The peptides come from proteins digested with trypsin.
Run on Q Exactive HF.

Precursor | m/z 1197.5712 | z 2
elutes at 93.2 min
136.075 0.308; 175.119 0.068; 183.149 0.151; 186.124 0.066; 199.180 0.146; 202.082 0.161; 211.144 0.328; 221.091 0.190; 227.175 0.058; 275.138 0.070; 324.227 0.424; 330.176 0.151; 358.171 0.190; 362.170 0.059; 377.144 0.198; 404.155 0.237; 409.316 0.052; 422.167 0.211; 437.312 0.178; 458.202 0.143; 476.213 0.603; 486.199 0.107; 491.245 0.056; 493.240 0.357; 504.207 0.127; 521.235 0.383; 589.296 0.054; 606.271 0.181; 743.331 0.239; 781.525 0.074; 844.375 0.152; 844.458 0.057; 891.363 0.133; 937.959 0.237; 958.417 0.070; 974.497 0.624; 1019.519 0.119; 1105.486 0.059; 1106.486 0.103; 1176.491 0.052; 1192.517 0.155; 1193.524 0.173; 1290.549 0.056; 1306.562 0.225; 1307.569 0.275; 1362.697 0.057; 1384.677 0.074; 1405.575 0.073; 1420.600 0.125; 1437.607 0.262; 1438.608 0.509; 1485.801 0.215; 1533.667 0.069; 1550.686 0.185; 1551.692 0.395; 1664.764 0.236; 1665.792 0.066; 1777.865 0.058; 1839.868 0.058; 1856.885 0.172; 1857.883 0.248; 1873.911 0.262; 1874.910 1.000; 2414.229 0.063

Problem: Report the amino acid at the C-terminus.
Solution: K, that is, lysine.

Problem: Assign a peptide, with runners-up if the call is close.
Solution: {"YGSNVPLLLMNSFNTHDDTQK": "almost certain, 99%"}

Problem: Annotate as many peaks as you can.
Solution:
491.245  y4
606.271  y5
743.331  y6
844.375  y7
958.417  y8
1105.486  y9
1192.517  y10
1306.562  y11
1437.607  y12
1550.686  y13
1873.911  y16
221.091  b2
422.167  b4
521.235  b5
844.458  b8
1533.667  y13-17
1856.885  y16-17
404.155  b4-18
504.207  b5-17
493.240  a5
324.227  internal PLL
358.171  internal GSNV
437.312  internal PLLL
136.075  Y immonium
1193.524  y10 iso1
1307.569  y11 iso1
1857.883  y16-17 iso1

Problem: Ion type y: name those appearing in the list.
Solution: y4, y5, y6, y7, y8, y9, y10, y11, y12, y13 and y16.